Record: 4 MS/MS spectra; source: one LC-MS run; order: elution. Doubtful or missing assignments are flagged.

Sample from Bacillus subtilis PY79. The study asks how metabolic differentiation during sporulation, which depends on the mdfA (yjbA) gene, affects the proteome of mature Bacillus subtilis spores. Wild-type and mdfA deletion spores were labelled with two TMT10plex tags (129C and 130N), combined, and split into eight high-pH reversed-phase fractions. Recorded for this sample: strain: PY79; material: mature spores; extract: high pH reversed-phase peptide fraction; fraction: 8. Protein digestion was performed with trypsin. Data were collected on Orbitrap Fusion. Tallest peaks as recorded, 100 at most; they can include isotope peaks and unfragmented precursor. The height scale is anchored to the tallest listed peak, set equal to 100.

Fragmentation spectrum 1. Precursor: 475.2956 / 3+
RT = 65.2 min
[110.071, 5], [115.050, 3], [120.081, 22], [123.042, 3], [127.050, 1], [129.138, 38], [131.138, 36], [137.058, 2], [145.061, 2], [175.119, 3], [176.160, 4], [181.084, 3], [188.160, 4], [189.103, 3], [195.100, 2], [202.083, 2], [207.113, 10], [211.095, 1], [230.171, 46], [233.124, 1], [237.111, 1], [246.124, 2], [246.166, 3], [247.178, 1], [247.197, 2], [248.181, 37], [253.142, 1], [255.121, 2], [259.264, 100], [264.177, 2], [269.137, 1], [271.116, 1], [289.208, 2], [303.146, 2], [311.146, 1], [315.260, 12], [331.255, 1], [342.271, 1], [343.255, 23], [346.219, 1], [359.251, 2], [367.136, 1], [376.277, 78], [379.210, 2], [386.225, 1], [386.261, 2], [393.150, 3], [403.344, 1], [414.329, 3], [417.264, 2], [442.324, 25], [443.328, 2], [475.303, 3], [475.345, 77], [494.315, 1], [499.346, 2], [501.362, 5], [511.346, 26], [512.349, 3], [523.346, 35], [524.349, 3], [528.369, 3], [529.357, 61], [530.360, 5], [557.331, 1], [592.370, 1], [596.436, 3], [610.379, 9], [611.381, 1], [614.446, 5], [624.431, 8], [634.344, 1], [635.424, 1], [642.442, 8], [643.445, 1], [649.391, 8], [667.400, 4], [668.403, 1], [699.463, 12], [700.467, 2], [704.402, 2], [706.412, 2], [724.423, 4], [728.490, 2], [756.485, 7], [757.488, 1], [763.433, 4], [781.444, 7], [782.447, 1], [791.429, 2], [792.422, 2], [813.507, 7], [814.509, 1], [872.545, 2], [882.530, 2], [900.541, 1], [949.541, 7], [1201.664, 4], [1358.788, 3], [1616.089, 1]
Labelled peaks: 376.277 y1, 523.346 y2, 610.379 y3, 667.400 y4, 724.423 y5, 781.444 y6, 343.255 b1, 442.324 b2, 529.357 b3, 642.442 b4, 699.463 b5, 756.485 b6, 813.507 b7, 900.541 b8, 359.251 y1-NH3, 592.370 y3-H2O, 649.391 y4-H2O, 706.412 y5-H2O, 763.433 y6-H2O, 511.346 b3-H2O, 624.431 b4-H2O, 882.530 b8-H2O, 315.260 a1, 414.329 a2, 501.362 a3, 614.446 a4, 728.490 a6, 872.545 a8, 115.050 int(GG), 127.050 int(GS-H2O), 145.061 int(GS), 202.083 int(GGS), 120.081 imm(F), 230.171 cleaved tag, 129.138 reporter ion, 131.138 reporter ion, 443.328 b2 isotope, 512.349 b3-H2O isotope, 524.349 y2 isotope, 530.360 b3 isotope, 611.381 y3 isotope, 643.445 b4 isotope, 668.403 y4 isotope, 700.467 b5 isotope, 757.488 b6 isotope, 782.447 y6 isotope, 814.509 b7 isotope
Suggested sequence: (+229.16)-IVSLGGGSFK(+229.16) at M+1
Reliability: secure, 99%
Lower-ranked matches: none
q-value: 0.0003 | From protein: Shikimate kinase (aroK, P37944) | Residues whose order the peaks leave open: none

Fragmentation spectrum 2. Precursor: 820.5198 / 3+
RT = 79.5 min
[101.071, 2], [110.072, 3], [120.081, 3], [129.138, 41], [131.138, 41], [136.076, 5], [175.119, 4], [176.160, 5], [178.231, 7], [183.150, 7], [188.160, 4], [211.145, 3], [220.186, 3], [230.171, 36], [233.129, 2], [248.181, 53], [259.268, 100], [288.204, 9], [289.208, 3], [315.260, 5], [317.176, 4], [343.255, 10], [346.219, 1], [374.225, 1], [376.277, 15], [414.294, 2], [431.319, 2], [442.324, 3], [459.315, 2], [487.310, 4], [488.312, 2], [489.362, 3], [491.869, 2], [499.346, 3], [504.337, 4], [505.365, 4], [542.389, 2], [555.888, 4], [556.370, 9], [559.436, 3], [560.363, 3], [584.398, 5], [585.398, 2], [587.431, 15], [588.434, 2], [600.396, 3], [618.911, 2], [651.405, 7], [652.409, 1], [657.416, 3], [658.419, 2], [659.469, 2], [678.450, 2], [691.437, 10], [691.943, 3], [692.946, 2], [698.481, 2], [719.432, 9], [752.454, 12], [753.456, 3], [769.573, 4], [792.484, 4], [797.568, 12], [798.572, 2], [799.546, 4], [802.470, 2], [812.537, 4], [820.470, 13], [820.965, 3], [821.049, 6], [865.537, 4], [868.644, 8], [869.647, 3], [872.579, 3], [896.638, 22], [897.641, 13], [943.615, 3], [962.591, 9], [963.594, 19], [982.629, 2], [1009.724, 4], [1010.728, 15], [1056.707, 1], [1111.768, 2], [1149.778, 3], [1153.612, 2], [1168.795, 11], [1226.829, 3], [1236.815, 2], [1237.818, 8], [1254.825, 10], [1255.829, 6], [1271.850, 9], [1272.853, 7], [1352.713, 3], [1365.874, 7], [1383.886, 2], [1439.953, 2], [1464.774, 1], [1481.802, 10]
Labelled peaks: 376.277 y1, 504.337 y2, 651.405 y3, 752.454 y4, 865.537 y5, 962.591 y6, 587.431 b1, 797.568 b3, 896.638 b4, 1009.724 b5, 505.365 b5++, 555.888 b6++, 584.398 b7++, 1254.825 b8, 487.310 y2-NH3, 1149.778 b7-H2O, 1236.815 b8-H2O, 618.911 b8-H2O++, 559.436 a1, 769.573 a3, 868.644 a4, 1226.829 a8, 101.071 imm(Q), 120.081 imm(F), 230.171 cleaved tag, 129.138 reporter ion, 131.138 reporter ion, 488.312 y2-NH3 isotope, 588.434 b1 isotope, 652.409 y3 isotope, 753.456 y4 isotope, 798.572 b3 isotope, 869.647 a4 isotope, 897.641 b4 isotope, 963.594 y6 isotope, 1010.728 b5 isotope, 1237.818 b8-H2O isotope, 1255.829 b8 isotope
Suggested sequence: (+229.16)-K(+229.16)PIVITGSQIPITFQK(+229.16) at M+2
Reliability: probable, 95%
Lower-ranked matches: none
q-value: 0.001 | From protein: L-asparaginase 1 (ansA, P26900) | Residues whose order the peaks leave open: P2-I3, Q9-I10

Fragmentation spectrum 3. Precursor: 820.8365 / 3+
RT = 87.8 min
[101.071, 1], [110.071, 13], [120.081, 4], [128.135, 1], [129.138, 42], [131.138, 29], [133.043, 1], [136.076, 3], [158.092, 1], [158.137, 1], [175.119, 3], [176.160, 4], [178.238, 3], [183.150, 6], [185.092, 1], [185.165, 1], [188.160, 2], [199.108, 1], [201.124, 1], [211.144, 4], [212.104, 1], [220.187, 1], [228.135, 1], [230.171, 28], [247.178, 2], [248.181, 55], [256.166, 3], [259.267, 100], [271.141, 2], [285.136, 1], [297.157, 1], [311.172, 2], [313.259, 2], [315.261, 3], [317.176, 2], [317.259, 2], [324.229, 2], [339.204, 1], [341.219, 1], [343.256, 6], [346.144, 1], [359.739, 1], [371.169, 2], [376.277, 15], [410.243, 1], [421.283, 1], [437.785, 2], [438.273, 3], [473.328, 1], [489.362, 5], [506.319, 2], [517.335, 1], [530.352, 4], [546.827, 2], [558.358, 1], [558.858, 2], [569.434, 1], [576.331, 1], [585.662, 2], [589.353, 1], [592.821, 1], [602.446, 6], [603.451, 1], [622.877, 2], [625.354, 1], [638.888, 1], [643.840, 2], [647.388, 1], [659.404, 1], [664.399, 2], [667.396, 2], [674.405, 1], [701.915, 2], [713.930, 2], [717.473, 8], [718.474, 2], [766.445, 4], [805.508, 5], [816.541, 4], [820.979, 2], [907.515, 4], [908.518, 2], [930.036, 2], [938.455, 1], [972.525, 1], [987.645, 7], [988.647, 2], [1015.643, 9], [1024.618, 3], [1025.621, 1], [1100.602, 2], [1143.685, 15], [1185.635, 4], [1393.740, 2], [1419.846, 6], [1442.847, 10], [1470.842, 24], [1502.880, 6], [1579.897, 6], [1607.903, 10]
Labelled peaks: 376.277 y1, 489.362 y2, 602.446 y3, 717.473 y4, 816.541 y5, 359.739 b2++, 805.508 b3, 1015.643 b5, 622.877 b7++, 701.915 b9++, 713.930 y11-H2O++, 664.399 b8-H2O++, 987.645 a5, 101.071 imm(Q), 230.171 cleaved tag, 128.135 reporter ion, 129.138 reporter ion, 131.138 reporter ion, 603.451 y3 isotope, 718.474 y4 isotope, 988.647 a5 isotope
Suggested sequence: (+229.16)-MK(+229.16)SPIQTTGQLVDLIK(+229.16) at M+1
Reliability: probable, 95%
Lower-ranked matches: none
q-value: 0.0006 | From protein: Ribosomal RNA small subunit methyltransferase H (rsmH, Q07876) | Residues whose order the peaks leave open: M1-K2, P4-I5, Q6-T7, T8-G9, Q10-L11

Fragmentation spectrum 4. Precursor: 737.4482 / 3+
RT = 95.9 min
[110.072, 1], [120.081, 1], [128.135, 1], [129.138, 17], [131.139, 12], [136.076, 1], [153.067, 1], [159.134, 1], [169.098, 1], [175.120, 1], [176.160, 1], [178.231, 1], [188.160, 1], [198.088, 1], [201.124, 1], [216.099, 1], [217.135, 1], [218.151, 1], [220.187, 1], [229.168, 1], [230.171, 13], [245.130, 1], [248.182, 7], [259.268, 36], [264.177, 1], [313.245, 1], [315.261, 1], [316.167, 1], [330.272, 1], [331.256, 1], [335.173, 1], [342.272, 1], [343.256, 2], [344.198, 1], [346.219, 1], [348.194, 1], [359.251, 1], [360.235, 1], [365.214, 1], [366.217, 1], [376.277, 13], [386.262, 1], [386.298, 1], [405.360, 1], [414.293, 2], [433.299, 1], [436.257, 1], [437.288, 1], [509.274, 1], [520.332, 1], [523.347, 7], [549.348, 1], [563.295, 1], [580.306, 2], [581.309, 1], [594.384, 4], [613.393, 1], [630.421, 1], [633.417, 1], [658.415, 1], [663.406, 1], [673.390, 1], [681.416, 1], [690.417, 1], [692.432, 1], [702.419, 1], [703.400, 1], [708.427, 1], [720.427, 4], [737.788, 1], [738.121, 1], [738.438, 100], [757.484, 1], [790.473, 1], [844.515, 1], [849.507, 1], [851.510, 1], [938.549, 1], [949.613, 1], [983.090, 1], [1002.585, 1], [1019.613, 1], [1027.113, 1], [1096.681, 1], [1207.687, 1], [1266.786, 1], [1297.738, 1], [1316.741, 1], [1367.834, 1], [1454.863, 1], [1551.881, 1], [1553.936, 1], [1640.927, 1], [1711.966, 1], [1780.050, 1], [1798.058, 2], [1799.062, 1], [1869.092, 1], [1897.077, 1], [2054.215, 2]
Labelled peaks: 175.120 y1, 343.256 b1, 414.293 b2, 658.415 b4, 757.484 b5, 844.515 b6, 1002.585 b8, 315.261 a1, 386.298 a2, 630.421 a4, 120.081 imm(F), 230.171 cleaved tag, 128.135 reporter ion, 129.138 reporter ion, 131.139 reporter ion
Suggested sequence: (+229.16)-IAPFVSTGLFSLSGK(+229.16)AR at M+1
Reliability: favoured, 75%
Lower-ranked matches: none